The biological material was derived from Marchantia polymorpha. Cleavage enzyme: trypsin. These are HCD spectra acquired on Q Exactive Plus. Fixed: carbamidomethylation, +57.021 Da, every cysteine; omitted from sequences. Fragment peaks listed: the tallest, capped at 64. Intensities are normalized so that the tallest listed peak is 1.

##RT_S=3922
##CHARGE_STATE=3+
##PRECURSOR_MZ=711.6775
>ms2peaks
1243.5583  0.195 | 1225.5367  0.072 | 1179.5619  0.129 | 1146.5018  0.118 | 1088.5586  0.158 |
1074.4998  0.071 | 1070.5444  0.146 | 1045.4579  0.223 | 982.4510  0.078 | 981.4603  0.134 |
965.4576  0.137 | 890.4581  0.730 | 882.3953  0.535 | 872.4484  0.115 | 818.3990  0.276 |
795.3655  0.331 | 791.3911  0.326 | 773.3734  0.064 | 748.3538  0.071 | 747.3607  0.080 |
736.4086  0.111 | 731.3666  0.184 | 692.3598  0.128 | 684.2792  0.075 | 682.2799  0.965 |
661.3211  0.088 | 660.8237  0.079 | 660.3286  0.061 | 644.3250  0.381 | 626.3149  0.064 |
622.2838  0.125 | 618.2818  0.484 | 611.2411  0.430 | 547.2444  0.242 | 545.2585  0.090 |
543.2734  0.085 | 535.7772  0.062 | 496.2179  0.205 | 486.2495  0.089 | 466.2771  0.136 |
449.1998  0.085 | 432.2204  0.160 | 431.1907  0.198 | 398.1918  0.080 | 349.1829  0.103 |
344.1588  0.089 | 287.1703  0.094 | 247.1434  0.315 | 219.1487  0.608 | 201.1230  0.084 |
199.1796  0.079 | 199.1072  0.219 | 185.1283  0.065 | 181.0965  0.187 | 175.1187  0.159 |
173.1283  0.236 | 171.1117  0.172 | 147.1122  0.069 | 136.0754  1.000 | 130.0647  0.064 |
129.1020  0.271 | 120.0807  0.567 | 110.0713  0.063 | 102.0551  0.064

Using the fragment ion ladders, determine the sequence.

The precursor is at m/z 711.6775, its charge is 3+, and its neutral mass is 2132.011 Da.

y-ion ladder, read starting at the C-terminus, from H2O plus a proton (19.018):
y1 175.1187: +156.1009 = R
y3 349.1829: +174.0642 = tentatively S + S
y4 496.2179: +147.0350 = M(+15.99)
y5 611.2411: +115.0232 = D
y6 682.2799: +71.0388 = A
y7 795.3655: +113.0856 = L/I
y8 882.3953: +87.0298 = S
y9 1045.4579: +163.0626 = Y
y10 1146.5018: +101.0439 = T
y11 1243.5583: +97.0565 = P
The whole peptide (MH+) lies 889.46 above the last y ion, matching an unassigned stretch

b ions, from the N-terminus, starting at a proton (1.007):
b2 247.1434: +246.1361 = a gap that could be F + V
b ion 791.3911: +544.2477 = an unassigned stretch
b ion 890.4581: +99.0670 = V
b ion 1088.5586: +198.1005 = a gap that could be P + T

These steps get as far as [246.1361][544.2477]VPTYSLADM[Oxidation][174.0642]R, leaving the gaps open. Mass does not tell L from I, so L stands for either.

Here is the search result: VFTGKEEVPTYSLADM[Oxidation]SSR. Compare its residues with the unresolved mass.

VF accounts for the 246.1361 gap (calc. 246.137).
TGKEE accounts for the 544.2477 gap (calc. 544.249).
SS accounts for the 174.0642 gap (calc. 174.064).
The peptide's calculated mass is 2132.010 Da.

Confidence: 99%
Ions assigned: imm Y (136.0754) | y6 (682.2799) | b8 (890.4581) | a2 (219.1487) | imm F (120.0807) | y8 (882.3953) | y6-CH4SO (618.2818) | y5 (611.2411) | y7 (795.3655) | b7 (791.3911) | b2 (247.1434) | y8-CH4SO (818.3990) | y5-CH4SO (547.2444) | int. SL-CO (173.1283) | y9 (1045.4579) | int. PT (199.1072) | y4 (496.2179) | y11 (1243.5583) | int. PT-H2O (181.0965) | y7-CH4SO (731.3666) | int. PT-CO (171.1117) | y4-CH4SO (432.2204) | y1 (175.1187) | b10 (1088.5586) | b10-H2O (1070.5444) | y9-CH4SO (981.4603) | y11-CH4SO (1179.5619) | y11²⁺ (622.2838) | y10 (1146.5018) | b8-H2O (872.4484) | y3 (349.1829) | int. TGK (287.1703) | b12-NH3²⁺ (661.3211) | int. PTYS (449.1998) | int. SL (201.1230) | b12-H2O²⁺ (660.8237) | int. LA (185.1283) | b7-H2O (773.3734) | b11²⁺ (626.3149) | imm E (102.0551) | b10-H2O²⁺ (535.7772)